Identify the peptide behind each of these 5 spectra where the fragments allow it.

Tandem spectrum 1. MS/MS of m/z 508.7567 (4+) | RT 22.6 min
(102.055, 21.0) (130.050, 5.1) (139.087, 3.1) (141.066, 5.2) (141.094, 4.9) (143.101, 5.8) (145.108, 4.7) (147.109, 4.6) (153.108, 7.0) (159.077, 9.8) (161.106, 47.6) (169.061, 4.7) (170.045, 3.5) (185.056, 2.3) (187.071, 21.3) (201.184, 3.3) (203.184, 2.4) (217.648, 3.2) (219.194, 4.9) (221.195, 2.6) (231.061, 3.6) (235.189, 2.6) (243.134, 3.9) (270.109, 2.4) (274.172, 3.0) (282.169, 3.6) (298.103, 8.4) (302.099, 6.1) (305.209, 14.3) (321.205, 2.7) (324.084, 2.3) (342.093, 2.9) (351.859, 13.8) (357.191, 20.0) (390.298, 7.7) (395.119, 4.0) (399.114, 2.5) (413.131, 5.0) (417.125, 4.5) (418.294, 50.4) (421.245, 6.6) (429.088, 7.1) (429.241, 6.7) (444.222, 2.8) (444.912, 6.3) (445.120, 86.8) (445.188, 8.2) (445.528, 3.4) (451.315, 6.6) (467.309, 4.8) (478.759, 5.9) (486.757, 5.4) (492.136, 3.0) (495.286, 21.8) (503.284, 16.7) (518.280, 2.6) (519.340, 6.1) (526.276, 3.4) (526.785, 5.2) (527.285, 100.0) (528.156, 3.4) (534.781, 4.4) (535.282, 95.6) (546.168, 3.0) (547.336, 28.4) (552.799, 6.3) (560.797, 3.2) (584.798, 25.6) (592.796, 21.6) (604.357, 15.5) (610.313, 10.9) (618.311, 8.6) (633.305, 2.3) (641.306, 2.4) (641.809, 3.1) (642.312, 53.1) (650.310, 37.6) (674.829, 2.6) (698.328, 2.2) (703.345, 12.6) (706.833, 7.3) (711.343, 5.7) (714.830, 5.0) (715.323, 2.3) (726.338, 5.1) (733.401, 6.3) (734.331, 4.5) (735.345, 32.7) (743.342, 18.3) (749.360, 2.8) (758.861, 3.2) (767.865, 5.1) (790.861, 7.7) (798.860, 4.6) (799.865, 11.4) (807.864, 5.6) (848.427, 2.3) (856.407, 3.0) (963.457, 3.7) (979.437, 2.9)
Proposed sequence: (itraq8)-LEGEDDPDRSM(diox)K(itraq8)
Reliability: 90%
Precursor error: -3.1 ppm | Matched intensity: 37% | Measured neutral mass: 2030.998 Da | Order taken from the database: R9-M11
Labelled peaks:
- 102.055: imm(E)
- 217.648: y1-NH3++
- 302.099: internal-GED
- 305.209: whole tag
- 357.191: y6+++
- 390.298: a1
- 417.125: internal-GEDD
- 418.294: b1
- 429.241: y4++
- 451.315: y1
- 486.757: y5++
- 519.340: a2
- 526.276: y6-H2O++
- 535.282: y6++
- 547.336: b2
- 592.796: y7++
- 604.357: b3
- 641.306: y8-H2O++
- 641.809: y8-H2O++ iso1
- 650.310: y8++
- 714.830: y9++
- 715.323: y9++ iso1
- 733.401: b4
- 734.331: y10-H2O++
- 743.342: y10++
- 798.860: y11-H2O++
- 807.864: y11++
- 848.427: b5
- 963.457: b6

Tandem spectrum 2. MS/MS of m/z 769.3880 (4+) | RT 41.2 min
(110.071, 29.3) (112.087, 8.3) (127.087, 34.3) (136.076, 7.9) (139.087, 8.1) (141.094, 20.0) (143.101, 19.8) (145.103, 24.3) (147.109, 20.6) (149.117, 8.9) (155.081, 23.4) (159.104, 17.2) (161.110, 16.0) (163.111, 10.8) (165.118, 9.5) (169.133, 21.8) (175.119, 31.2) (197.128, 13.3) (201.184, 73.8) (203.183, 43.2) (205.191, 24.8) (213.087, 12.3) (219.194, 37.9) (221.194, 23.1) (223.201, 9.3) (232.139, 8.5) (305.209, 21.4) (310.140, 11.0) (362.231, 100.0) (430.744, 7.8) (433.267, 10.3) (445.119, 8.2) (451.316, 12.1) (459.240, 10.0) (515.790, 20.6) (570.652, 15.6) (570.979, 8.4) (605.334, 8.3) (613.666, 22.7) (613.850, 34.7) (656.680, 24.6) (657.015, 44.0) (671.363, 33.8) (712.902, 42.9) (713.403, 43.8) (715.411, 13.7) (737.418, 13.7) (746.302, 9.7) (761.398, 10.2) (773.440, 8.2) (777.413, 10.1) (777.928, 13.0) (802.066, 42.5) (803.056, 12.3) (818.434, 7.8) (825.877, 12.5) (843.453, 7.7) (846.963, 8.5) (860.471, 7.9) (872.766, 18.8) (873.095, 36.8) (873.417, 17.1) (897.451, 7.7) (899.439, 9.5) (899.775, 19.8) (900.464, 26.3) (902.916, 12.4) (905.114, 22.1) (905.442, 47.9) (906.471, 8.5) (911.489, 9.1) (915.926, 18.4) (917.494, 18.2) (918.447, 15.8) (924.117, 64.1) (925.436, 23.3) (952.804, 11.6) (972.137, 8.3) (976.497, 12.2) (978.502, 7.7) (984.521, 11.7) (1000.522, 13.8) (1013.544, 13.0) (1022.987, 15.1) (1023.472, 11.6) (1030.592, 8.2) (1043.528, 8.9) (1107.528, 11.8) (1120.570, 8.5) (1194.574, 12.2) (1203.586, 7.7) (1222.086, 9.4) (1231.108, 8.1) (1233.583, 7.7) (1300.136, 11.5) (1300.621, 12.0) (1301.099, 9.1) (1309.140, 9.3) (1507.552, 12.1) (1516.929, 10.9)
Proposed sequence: (itraq8)-GPPDFSSDEEREPTPVLGSGASVGR(me)GR
Reliability: 80%
Measured neutral mass: 3073.523 Da
Labelled peaks:
- 112.087: imm(R-NH3)
- 175.119: y1
- 232.139: y2
- 305.209: whole tag
- 310.140: internal-PPD
- 362.231: b1
- 430.744: y9++
- 459.240: y10++
- 515.790: y11++
- 570.652: y17+++
- 570.979: y17+++ iso1
- 605.334: y13-NH3++
- 613.666: y18+++
- 613.850: y13++
- 656.680: y19+++
- 657.015: y19+++ iso1
- 671.363: b4
- 712.902: y15++
- 713.403: y15++ iso1
- 773.440: y8
- 777.413: y16++
- 802.066: y23+++
- 818.434: b5
- 825.877: b12++
- 843.453: y9-NH3
- 846.963: y17-NH3++
- 860.471: y9
- 872.766: y25+++
- 873.095: y25+++ iso1
- 873.417: y25+++ iso2
- 900.464: y10-NH3
- 905.114: y26+++
- 905.442: y26+++ iso1
- 911.489: y18-NH3++
- 915.926: b14-H2O++
- 917.494: y10
- 984.521: y19++
- 1013.544: y11-NH3
- 1022.987: b16++
- 1023.472: b16++ iso1
- 1030.592: y11
- 1107.528: b8
- 1120.570: y22-NH3++
- 1300.136: b23-NH3++
- 1300.621: b23-NH3++ iso1

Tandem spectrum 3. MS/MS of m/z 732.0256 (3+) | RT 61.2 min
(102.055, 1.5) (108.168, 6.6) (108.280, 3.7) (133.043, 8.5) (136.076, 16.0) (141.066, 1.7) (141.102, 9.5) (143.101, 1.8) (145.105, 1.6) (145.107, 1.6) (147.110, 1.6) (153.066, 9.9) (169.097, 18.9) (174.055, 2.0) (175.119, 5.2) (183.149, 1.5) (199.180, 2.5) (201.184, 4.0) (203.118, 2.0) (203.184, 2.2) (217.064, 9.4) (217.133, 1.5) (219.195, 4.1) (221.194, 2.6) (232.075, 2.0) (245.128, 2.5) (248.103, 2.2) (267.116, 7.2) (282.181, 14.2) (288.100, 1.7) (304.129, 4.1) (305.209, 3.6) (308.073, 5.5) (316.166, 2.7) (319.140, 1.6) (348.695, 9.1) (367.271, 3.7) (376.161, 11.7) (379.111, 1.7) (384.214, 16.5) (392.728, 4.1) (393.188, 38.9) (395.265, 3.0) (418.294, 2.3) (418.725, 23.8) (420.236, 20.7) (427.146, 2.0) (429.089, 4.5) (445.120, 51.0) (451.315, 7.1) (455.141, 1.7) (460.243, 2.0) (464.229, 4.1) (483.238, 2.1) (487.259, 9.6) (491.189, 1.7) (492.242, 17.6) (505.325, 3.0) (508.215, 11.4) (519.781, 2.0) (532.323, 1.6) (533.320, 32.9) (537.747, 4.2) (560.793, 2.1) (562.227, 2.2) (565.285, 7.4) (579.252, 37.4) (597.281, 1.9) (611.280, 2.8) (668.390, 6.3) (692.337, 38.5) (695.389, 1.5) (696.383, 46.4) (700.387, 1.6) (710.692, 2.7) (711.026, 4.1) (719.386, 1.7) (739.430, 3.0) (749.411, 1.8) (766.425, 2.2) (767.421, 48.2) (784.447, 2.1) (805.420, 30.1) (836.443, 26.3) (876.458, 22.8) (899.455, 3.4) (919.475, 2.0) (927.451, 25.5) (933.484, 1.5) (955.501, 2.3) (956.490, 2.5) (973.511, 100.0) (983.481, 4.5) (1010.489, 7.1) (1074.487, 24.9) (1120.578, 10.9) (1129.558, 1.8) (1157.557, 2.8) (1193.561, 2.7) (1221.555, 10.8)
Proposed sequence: (itraq8)-TEAPTWETHGNLM(ox)TER at M+1
Reliability: 30%
Measured neutral mass: 2193.055 Da (M+1 peak)
Labelled peaks:
- 102.055: imm(E)
- 175.119: y1
- 305.209: whole tag
- 537.747: y9++
- 1010.489: y9-CH4SO
- 1074.487: y9

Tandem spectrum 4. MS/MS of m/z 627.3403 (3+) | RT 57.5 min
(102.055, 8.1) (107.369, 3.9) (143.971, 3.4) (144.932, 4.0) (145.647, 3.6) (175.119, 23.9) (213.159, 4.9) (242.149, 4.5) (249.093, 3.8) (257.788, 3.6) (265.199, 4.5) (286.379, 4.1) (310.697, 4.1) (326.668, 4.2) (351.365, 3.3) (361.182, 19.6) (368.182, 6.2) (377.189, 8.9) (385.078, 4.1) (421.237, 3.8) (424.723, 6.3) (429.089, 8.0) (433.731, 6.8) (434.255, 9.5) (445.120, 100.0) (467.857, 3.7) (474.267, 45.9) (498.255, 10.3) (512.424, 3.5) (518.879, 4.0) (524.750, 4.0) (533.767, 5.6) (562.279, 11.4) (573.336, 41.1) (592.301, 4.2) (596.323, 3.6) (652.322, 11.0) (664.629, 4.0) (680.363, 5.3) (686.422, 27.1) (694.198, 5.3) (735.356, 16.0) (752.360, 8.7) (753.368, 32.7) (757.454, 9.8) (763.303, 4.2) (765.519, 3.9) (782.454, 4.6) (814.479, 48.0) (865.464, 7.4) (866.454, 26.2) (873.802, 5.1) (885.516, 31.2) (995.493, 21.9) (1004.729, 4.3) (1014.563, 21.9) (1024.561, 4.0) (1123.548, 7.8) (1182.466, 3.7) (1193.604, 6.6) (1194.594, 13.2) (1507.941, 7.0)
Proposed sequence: (itraq8)-EW(diox)TLEAGALVLADR
Reliability: 90%
Precursor error: -0.2 ppm | Matched intensity: 58% | Measured neutral mass: 1878.999 Da | Order taken from the database: A12-D13
Labelled peaks:
- 102.055: imm(E)
- 175.119: y1
- 213.159: internal-LV
- 242.149: internal-GAL
- 361.182: y3
- 434.255: b1
- 474.267: y4
- 573.336: y5
- 652.322: b2
- 686.422: y6
- 735.356: b3-H2O
- 753.368: b3
- 757.454: y7
- 814.479: y8
- 866.454: b4
- 885.516: y9
- 995.493: b5
- 1014.563: y10
- 1123.548: b7
- 1194.594: b8

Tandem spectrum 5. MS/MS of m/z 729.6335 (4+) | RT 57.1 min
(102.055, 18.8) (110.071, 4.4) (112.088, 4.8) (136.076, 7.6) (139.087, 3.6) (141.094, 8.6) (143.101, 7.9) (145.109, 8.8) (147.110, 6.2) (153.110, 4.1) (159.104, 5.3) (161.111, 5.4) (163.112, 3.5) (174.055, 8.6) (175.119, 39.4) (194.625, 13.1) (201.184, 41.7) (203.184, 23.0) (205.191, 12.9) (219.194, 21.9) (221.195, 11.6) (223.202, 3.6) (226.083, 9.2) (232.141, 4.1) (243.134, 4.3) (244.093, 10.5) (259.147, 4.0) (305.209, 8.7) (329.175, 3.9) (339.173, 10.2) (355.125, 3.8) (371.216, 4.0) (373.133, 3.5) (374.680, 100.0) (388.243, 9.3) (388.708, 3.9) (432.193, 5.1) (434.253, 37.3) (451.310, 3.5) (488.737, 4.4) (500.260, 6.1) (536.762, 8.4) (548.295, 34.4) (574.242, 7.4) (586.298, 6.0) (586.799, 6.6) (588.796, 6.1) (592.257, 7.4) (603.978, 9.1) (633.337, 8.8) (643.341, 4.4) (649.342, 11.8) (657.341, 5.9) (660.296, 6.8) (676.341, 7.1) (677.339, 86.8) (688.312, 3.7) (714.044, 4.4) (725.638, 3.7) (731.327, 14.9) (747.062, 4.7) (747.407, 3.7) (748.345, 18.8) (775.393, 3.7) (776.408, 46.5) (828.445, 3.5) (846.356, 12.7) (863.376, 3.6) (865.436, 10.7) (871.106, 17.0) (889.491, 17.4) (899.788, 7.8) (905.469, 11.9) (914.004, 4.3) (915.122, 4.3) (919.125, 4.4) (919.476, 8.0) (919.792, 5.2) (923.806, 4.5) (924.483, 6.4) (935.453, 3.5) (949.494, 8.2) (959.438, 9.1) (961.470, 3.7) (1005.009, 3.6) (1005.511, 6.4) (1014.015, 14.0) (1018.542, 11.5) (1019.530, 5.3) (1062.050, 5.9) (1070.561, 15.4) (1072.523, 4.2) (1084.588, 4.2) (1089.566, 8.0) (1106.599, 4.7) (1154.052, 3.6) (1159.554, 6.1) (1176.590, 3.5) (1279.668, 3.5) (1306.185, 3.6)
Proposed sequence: (itraq8)-ENEVLEAW(diox)K(itraq8)SLLDAC(cam)EGRR
Reliability: 85%
Precursor error: -0.7 ppm | Matched intensity: 64% | Measured neutral mass: 2914.505 Da | Order taken from the database: W8-K9, A14-C15, G17-R18
Labelled peaks:
- 102.055: imm(E)
- 112.088: imm(R-NH3)
- 175.119: y1
- 194.625: y3++
- 226.083: internal-NE-H2O
- 243.134: internal-LE
- 244.093: internal-NE
- 259.147: y4++
- 305.209: whole tag
- 371.216: y3-NH3
- 374.680: y6++
- 388.243: y3
- 432.193: y7++
- 434.253: b1
- 488.737: y8++
- 500.260: y4-NH3
- 536.762: y9-NH3++
- 548.295: b2
- 588.796: y10++
- 633.337: y13+++
- 649.342: a3
- 676.341: y14+++
- 677.339: b3
- 714.044: y15+++
- 731.327: y6-NH3
- 747.062: y16+++
- 747.407: y16+++ iso1
- 748.345: y6
- 776.408: b4
- 846.356: y7-NH3
- 863.376: y7
- 889.491: b5
- 905.469: b10-NH3++
- 914.004: b10++
- 949.494: y13++
- 959.438: y8-NH3
- 1005.009: y14-H2O++
- 1005.511: y14-NH3++
- 1014.015: y14++
- 1018.542: b6
- 1019.530: b6 iso1
- 1062.050: y15-NH3++
- 1070.561: y15++
- 1072.523: b7-NH3
- 1084.588: b13++
- 1089.566: b7
- 1159.554: y10-NH3
- 1176.590: y10

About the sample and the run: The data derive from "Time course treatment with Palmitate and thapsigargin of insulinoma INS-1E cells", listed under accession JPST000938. This sample is of Rattus rattus origin. The digest was prepared with trypsin. Precursors were fragmented using HCD; instrument: LTQ Orbitrap Velos.